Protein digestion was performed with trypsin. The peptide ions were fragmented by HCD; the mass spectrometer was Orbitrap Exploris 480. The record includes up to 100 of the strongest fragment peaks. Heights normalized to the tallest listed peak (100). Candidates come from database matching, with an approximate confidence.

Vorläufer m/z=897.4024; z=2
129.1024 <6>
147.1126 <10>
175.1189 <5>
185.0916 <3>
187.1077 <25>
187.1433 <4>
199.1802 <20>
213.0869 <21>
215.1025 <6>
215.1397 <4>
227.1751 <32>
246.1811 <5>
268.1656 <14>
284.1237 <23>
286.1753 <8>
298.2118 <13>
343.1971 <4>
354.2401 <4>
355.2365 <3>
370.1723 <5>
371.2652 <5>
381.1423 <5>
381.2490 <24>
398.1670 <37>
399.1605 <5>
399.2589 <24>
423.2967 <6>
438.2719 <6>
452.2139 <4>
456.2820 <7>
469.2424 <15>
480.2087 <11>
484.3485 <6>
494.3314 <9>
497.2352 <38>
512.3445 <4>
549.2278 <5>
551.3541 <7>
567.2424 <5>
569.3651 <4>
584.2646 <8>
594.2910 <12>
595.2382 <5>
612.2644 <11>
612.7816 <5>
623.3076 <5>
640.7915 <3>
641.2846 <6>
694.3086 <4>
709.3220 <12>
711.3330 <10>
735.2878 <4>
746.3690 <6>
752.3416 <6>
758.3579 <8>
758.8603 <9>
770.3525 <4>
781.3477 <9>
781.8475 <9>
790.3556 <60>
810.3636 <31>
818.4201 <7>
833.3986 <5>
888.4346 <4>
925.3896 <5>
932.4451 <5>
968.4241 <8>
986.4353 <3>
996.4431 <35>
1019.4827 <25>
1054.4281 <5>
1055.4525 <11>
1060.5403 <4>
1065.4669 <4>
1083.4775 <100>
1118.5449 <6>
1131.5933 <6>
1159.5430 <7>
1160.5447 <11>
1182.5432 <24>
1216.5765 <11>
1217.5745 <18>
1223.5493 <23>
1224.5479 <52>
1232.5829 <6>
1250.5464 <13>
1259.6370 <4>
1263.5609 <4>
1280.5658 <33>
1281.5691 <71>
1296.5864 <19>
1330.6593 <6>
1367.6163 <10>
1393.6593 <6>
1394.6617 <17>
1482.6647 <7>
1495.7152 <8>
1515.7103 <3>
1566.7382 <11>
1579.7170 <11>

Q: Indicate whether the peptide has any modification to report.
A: Yes: oxidation on M14.

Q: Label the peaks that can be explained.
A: 129.1024 (y1-H2O); 147.1126 (y1); 187.1077 (a2); 215.1025 (b2); 246.1811 (y2); 284.1237 (internal PDA); 398.1670 (internal PDAN); 480.2087 (b5-H2O); 497.2352 (internal PDANV); 584.2646 (a6); 594.2910 (y5); 595.2382 (b6-NH3); 612.2644 (b6); 694.3086 (b7-NH3); 709.3220 (y6); 711.3330 (b7); 746.3690 (y7-CH4SO); 758.3579 (y14-CH4SO++); 758.8603 (y14-CH4SO++ 13C); 781.8475 (y14-NH3++); 790.3556 (y14++); 810.3636 (y7); 932.4451 (y8-CH4SO); 996.4431 (y8); 1019.4827 (y9-CH4SO); 1065.4669 (y9-H2O); 1083.4775 (y9); 1118.5449 (y10-CH4SO); 1182.5432 (y10); 1232.5829 (y11-CH4SO); 1296.5864 (y11); 1367.6163 (y12); 1482.6647 (y13); 1515.7103 (y14-CH4SO); 1579.7170 (y14)

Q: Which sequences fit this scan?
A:
- DVPDANVSWTDSNM(ox)VK	very high
Probably mixed in: ILATLGPASSEESM(ox)IEK, charge 2, m/z 896.45; its peaks: 227.1751 (b2); 298.2118 (b3); 399.2589 (b4); 512.3445 (b5); 569.3651 (b6); 623.3076 (y5); 968.4241 (y8); 1055.4525 (y9); 1223.5493 (y11); 1280.5658 (y12); 1393.6593 (y13)